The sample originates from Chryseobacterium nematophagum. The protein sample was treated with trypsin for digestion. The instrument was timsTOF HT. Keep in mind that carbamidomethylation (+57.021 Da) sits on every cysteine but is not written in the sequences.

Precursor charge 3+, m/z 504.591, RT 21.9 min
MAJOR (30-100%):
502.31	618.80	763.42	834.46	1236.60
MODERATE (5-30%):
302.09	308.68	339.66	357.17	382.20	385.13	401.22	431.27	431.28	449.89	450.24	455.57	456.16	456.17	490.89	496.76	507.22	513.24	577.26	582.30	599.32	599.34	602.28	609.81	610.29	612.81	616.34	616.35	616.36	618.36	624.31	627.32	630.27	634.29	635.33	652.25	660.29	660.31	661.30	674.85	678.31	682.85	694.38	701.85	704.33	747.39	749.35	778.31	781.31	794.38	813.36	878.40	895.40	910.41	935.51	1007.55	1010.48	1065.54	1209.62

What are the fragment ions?
308.68: y5++, 339.66: b6++, 431.27: y3, 455.57: y12+++, 502.31: y4, 577.26: b5, 599.32: y5-NH3, 610.29: y11-NH3++, 616.35: y5, 618.80: y11++, 660.29: b6-H2O, 678.31: b6, 682.85: y12++, 749.35: b7, 763.42: y6, 834.46: y7, 878.40: b8-H2O, 935.51: y8, 1236.60: y11

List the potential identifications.
FKDDATAFNAQKR
Confidence: almost certain, 99%